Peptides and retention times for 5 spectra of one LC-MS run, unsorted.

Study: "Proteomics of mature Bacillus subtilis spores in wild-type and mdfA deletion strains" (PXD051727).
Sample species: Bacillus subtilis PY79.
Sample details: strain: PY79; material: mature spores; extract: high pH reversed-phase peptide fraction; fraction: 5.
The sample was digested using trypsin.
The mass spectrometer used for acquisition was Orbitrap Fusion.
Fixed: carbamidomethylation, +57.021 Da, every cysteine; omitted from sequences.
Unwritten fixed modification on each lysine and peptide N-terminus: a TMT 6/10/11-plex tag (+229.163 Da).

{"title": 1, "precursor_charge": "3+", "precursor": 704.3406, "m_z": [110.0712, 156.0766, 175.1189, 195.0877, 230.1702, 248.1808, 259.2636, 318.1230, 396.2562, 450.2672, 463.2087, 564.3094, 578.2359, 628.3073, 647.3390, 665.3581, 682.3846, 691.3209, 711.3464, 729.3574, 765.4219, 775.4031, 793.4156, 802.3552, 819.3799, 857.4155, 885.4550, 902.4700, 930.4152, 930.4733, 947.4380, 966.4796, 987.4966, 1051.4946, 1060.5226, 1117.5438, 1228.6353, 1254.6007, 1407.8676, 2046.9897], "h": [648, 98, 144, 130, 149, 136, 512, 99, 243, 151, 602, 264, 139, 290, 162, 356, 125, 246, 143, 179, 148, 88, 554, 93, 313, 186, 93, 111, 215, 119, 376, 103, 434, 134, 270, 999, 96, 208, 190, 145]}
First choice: M(ox)HNTQHGLQQLN(deam)QCR
Est. probability: 98%
Peaks accounted for: 175.1189 y1 | 463.2087 y3 | 578.2359 y4 | 691.3209 y5 | 819.3799 y6 | 947.4380 y7 | 1060.5226 y8 | 1117.5438 y9 | 1254.6007 y10 | 628.3073 b3 | 729.3574 b4 | 857.4155 b5 | 1051.4946 b7 | 318.1230 y2-NH3 | 802.3552 y6-NH3 | 930.4152 y7-NH3 | 450.2672 b2-CH4SO | 564.3094 b3-CH4SO | 665.3581 b4-CH4SO | 711.3464 b4-H2O | 793.4156 b5-CH4SO | 930.4733 b6-CH4SO | 987.4966 b7-CH4SO | 1228.6353 b9-CH4SO | 195.0877 internal-HG | 110.0712 immonium H | 230.1702 intact tag
RT (min): 21.2

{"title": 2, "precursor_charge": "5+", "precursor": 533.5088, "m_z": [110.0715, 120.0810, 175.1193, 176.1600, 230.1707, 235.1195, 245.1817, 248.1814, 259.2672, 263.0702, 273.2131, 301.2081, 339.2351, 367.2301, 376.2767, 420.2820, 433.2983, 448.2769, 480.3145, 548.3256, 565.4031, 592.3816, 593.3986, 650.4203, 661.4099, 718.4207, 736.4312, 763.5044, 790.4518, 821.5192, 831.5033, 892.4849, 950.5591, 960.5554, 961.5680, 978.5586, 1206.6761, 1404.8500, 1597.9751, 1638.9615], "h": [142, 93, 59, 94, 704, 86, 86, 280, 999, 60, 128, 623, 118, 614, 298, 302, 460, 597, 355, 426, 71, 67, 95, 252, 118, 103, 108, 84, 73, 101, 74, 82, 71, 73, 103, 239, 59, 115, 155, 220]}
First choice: HIIGLM(ox)DPHKGSIELN(deam)GK
Est. probability: 98%
Peaks accounted for: 376.2767 y1 | 433.2983 y2 | 548.3256 y3 | 661.4099 y4 | 790.4518 y5 | 1404.8500 y9 | 1638.9615 y11 | 367.2301 b1 | 480.3145 b2 | 593.3986 b3 | 650.4203 b4 | 763.5044 b5 | 961.5680 b7-CH4SO | 339.2351 a1 | 565.4031 a3 | 592.3816 internal-PHK | 736.4312 internal-PHKGS | 110.0715 immonium H | 230.1707 intact tag
RT (min): 54.3

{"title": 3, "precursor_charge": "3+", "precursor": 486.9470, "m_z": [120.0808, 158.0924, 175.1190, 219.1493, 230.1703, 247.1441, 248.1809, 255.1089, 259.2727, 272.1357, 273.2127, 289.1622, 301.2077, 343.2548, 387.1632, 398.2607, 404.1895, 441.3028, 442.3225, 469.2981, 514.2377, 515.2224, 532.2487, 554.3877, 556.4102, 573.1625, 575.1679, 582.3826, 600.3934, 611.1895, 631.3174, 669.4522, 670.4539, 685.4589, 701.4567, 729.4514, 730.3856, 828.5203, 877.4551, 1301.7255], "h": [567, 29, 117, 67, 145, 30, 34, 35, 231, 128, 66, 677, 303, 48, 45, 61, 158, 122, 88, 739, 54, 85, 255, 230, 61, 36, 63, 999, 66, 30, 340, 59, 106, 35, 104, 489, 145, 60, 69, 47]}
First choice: APAIFVVQN(deam)NR
Est. probability: 99%
Peaks accounted for: 175.1190 y1 | 289.1622 y2 | 404.1895 y3 | 532.2487 y4 | 631.3174 y5 | 730.3856 y6 | 877.4551 y7 | 301.2077 b1 | 398.2607 b2 | 469.2981 b3 | 582.3826 b4 | 729.4514 b5 | 828.5203 b6 | 158.0924 y1-NH3 | 272.1357 y2-NH3 | 387.1632 y3-NH3 | 514.2377 y4-H2O | 515.2224 y4-NH3 | 273.2127 a1 | 441.3028 a3 | 554.3877 a4 | 701.4567 a5 | 219.1493 internal-FV-CO | 247.1441 internal-FV | 120.0808 immonium F | 230.1703 intact tag
RT (min): 59.2

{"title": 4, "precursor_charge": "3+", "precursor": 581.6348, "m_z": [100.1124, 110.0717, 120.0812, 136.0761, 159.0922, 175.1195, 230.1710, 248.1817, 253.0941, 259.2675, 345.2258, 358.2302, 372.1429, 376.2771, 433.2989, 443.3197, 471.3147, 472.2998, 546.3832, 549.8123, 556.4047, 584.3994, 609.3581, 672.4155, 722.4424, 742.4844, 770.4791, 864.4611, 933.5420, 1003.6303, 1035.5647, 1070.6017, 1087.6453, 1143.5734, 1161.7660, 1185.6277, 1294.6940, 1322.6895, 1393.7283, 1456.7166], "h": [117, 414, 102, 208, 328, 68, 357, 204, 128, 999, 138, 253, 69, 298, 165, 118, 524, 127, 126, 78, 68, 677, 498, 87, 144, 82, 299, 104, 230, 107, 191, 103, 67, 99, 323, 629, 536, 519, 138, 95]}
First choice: GAILWYHDHAM(ox)AL
Est. probability: 99%
Peaks accounted for: 1456.7166 y12 | 358.2302 b2 | 471.3147 b3 | 584.3994 b4 | 770.4791 b5 | 933.5420 b6 | 1070.6017 b7 | 1185.6277 b8 | 1322.6895 b9 | 1393.7283 b10 | 443.3197 a3 | 556.4047 a4 | 742.4844 a5 | 1294.6940 a9 | 253.0941 internal-HD | 110.0717 immonium H | 136.0761 immonium Y | 159.0922 immonium W | 230.1710 intact tag
RT (min): 62.1

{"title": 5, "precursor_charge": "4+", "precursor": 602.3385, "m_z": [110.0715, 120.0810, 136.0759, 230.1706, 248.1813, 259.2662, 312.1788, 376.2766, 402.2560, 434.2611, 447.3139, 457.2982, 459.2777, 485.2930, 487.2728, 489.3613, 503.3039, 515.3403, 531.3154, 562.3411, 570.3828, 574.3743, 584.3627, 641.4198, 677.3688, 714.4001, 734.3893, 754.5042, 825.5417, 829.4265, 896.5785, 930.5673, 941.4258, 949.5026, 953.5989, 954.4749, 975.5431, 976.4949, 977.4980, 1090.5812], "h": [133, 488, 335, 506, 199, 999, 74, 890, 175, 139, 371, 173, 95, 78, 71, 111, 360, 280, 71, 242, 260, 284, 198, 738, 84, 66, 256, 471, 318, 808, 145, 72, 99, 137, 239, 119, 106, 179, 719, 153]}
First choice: NIIALAAGITDGLGYGDN(deam)AK
Est. probability: 99%
Peaks accounted for: 376.2766 y1 | 447.3139 y2 | 562.3411 y3 | 677.3688 y4 | 734.3893 y5 | 954.4749 y7 | 457.2982 b2 | 570.3828 b3 | 641.4198 b4 | 754.5042 b5 | 825.5417 b6 | 896.5785 b7 | 953.5989 b8 | 136.0759 immonium Y | 230.1706 intact tag
RT (min): 96.2